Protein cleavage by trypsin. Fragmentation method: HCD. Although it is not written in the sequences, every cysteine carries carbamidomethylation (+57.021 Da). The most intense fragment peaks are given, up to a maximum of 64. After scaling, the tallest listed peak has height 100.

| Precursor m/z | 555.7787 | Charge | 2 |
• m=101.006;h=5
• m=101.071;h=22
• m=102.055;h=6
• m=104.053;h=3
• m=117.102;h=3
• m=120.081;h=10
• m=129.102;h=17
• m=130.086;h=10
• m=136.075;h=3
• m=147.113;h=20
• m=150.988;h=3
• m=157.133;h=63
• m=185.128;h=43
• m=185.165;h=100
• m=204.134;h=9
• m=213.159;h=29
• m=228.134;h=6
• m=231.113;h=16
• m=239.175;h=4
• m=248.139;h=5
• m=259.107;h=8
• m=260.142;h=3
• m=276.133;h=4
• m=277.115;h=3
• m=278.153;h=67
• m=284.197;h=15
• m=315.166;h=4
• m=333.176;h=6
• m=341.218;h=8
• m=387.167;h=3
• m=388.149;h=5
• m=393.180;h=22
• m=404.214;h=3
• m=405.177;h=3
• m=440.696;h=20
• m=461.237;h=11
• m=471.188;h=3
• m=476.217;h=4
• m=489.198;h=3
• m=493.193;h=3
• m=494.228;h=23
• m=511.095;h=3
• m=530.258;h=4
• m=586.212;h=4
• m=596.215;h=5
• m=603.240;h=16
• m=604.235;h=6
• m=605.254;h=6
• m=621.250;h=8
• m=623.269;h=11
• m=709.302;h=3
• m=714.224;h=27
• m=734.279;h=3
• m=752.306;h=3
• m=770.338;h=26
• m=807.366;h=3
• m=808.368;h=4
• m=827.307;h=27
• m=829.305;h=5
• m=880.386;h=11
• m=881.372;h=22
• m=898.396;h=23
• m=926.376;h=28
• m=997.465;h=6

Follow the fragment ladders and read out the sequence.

Precursor m/z 555.7787, charge 2+, neutral mass 1109.543 Da.

y ladder, read from the C-terminal end, beginning with water plus a proton (19.018):
y1 147.113: +128.095 = K
y2 278.153: +131.040 = M
y3 393.180: +115.027 = a gap consistent with D
y4 494.228: +101.048 = T
y5 623.269: +129.041 = E
y6 770.338: +147.069 = F
y7 898.396: +128.058 = Q
y8 997.465: +99.069 = V
From the last y ion to the intact peptide (MH+): 113.09 = L/I

b series (read from the N-terminus; start 1.007, a proton):
b2 213.159: +212.152 = possibly L/I + V (order not shown)
b3 341.218: +128.059 = Q

Combined: LVQFET(115.027 Da)MK. These steps give only the mass of each gap. Mass does not tell L from I, so L stands for either.

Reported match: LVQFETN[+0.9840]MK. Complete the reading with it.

115.027 = N[+0.9840] (calculated 115.027)
Peptide mass: 1109.543 Da (calculated).

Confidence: very strong
Fragment assignments:
immonium Q 101.071
immonium E 102.055
immonium M 104.053
immonium F 120.081
y1-H2O 129.102
y1-NH3 130.086
y1 147.113
a2 185.165
b2 213.159
internal-VQ 228.134
internal-QF-CO 248.139
y2-H2O 260.142
internal-QF 276.133
y2 278.153
b3 341.218
internal-QFE-H2O 387.167
y3 393.180
internal-QFE 405.177
y7-H2O^2 440.696
y4-H2O 476.217
internal-FETN[+0.9840] 493.193
y4 494.228
y5-H2O 605.254
y5 623.269
y6 770.338
y7-H2O 880.386
y7-NH3 881.372
y7 898.396
y8 997.465